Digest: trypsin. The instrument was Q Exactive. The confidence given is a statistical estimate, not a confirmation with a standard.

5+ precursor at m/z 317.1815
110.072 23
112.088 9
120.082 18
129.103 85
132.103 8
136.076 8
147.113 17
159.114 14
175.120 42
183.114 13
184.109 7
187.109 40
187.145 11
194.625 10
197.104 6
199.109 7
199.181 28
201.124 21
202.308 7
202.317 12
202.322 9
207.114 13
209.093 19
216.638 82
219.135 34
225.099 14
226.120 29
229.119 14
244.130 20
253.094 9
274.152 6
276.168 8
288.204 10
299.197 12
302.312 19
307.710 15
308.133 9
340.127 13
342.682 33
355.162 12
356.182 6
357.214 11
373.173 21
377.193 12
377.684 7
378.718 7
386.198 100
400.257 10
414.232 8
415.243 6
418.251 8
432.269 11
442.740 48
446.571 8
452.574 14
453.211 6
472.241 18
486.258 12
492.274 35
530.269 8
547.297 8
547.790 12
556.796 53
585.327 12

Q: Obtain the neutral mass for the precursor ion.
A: The neutral mass is 1580.871 Da, from (m/z − 1.00728) × 5.

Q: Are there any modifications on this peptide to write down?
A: Negative.

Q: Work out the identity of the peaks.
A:
- 175.120: y1
- 432.269: y3
- 216.638: y3^2+
- 547.297: y4
- 274.152: y4^2+
- 342.682: y5^2+
- 386.198: y6^2+
- 442.740: y7^2+
- 492.274: y8^2+
- 556.796: y9^2+
- 414.232: y10^3+
- 452.574: y11^3+
- 415.243: y3-NH3
- 530.269: y4-NH3
- 377.193: y6-H2O^2+
- 377.684: y6-NH3^2+
- 547.790: y9-H2O^2+
- 199.181: a2
- 183.114: internal IS-H2O
- 197.104: internal SH-CO
- 201.124: internal IS
- 225.099: internal SH
- 229.119: internal ID
- 244.130: internal DK
- 253.094: internal HD
- 340.127: internal SHD
- 355.162: internal DKE-H2O
- 357.214: internal IDK
- 373.173: internal DKE
- 453.211: internal ISHD
- 472.241: internal DKEV
- 486.258: internal IDKE
- 110.072: imm(H)
- 112.088: imm(R-NH3)

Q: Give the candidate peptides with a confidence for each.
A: LIDKEVISHDTRR - 99%

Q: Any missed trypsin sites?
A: Yes, 2: after K4 and R12.

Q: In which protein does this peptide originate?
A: NADH-cytochrome b5 reductase 3 (CYB5R3, P07514), residues 47 to 59.